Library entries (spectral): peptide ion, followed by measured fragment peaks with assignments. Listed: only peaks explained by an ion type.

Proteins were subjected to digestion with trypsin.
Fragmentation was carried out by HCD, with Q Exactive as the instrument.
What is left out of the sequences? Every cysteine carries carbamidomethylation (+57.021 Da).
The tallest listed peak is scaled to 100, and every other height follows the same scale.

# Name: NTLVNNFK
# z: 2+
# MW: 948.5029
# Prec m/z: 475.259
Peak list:
[120.081,41] = imm(F) | [129.103,100] = y1-H2O | [130.087,26] = y1-NH3 | [147.113,41] = y1 | [185.165,22] = int. LV-CO | [186.124,14] = int. VN-CO | [187.144,24] = int. TL-CO | [188.103,43] = a2 | [197.129,23] = int. TL-H2O | [198.088,24] = b2-H2O
[199.072,8] = b2-NH3 | [213.160,10] = int. LV | [214.119,26] = int. VN | [215.139,7] = int. TL | [216.098,31] = b2 | [229.093,25] = int. NN | [294.182,30] = y2 | [311.172,13] = y5++ | [312.153,6] = b3-NH3 | [328.162,18] = int. VNN
[329.185,7] = b3 | [376.161,14] = int. NNF | [391.198,10] = y3-NH3 | [505.241,21] = y4-NH3 | [522.267,57] = y4 | [604.312,9] = y5-NH3 | [621.336,88] = y5 | [734.420,43] = y6
//
Confidence: 99%

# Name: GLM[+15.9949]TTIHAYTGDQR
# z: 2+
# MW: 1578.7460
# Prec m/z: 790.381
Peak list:
[136.076,11] = imm(Y) | [143.118,18] = a2 | [158.093,11] = y1-NH3 | [171.113,12] = b2 | [175.119,27] = y1 | [254.151,11] = b3-CH4SO | [303.177,100] = y2 | [739.339,14] = y6 | [758.383,10] = parent-CH4SO++ | [810.372,32] = y7
[947.431,55] = y8 | [1060.525,21] = y9 | [1161.569,11] = y10
//
Confidence: 99%